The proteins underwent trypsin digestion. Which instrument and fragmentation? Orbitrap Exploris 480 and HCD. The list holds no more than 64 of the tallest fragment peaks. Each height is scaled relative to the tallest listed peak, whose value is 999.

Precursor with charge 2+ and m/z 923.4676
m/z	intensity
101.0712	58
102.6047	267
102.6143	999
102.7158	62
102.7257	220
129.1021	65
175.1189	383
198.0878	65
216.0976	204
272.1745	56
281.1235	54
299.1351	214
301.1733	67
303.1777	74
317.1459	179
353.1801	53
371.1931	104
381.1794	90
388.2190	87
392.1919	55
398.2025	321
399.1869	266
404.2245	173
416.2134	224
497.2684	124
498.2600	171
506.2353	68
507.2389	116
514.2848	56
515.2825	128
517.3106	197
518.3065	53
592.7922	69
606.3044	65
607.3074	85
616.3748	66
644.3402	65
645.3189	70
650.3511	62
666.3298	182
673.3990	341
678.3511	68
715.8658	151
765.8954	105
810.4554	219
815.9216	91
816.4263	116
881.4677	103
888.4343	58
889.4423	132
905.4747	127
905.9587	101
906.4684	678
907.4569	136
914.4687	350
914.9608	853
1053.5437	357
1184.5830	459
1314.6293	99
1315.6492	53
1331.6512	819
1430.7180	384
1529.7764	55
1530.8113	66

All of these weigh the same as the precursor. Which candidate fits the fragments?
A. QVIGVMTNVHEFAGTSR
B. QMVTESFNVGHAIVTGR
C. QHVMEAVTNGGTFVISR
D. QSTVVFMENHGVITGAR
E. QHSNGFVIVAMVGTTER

Selected: D, QSTVVFMENHGVITGAR. Count of matched b and y ions: 2 for A, 3 for B, 1 for C, 20 for D and 4 for E.

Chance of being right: 99%
Marked peaks: 914.9608 prec-NH3 2+; 1331.6512 y12; 1184.5830 y11; 1430.7180 y13; 175.1189 y1; 1053.5437 y10; 914.4687 prec-H2O 2+; 673.3990 y7; 398.2025 b4-H2O; 399.1869 b4-NH3; 416.2134 b4; 810.4554 y8; 299.1351 b3-H2O; 216.0976 b2; 517.3106 y5; 666.3298 y12 2+; 317.1459 b3; 404.2245 y4; 498.2600 b5-NH3; 715.8658 y13 2+; 515.2825 b5; 497.2684 b5-H2O; 816.4263 y15 2+ iso1; 1314.6293 y12-NH3; 815.9216 y15 2+; 388.2190 a4; 303.1777 y3; 645.3189 b6-NH3; 592.7922 y11 2+; 616.3748 y6; 198.0878 b2-H2O; 644.3402 b6-H2O; 101.0712 a1; 1529.7764 y14